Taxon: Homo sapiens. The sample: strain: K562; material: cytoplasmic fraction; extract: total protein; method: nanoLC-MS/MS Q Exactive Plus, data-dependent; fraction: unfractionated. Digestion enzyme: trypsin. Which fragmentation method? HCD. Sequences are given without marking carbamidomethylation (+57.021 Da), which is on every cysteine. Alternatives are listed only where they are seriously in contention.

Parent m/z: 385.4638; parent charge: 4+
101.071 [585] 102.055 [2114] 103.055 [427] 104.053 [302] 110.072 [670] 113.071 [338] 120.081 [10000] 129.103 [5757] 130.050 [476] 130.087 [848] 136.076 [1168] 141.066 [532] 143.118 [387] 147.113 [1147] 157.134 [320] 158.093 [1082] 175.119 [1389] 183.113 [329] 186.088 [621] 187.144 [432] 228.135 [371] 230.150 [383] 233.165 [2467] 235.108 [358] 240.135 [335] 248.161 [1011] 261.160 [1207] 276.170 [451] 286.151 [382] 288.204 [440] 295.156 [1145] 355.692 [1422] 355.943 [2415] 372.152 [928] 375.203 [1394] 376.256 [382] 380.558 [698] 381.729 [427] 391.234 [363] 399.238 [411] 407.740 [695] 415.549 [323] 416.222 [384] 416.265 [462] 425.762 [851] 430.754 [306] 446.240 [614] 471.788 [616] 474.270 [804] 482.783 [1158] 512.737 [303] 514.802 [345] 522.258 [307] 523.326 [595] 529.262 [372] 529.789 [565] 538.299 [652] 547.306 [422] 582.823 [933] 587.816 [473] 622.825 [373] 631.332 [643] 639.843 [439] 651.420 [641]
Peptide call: FLNAENAQKFKTK (very high)
Mods: none
Molecular formula: C70H111N19O20
Cleavages seen: 10 of 12
Peak labels: imm(F) (120.081); y1-H2O (129.103); a2 (233.165); imm(E) (102.055); b3 (375.203); b2 (261.160); y8++ (482.783); y1 (147.113); int. NA-CO (158.093); y2 (248.161); y10++ (582.823); y7++ (425.762); y1-NH3 (130.087); y8-NH3++ (474.270); y9-H2O++ (538.299); y11-NH3++ (631.332); y5 (651.420); int. NA (186.088); b4 (446.240); y4 (523.326); imm(Q) (101.071); int. KF (276.170); y11++ (639.843); y6-NH3++ (381.729); y9++ (547.306); y2-H2O (230.150); y3 (376.256); int. LN (228.135)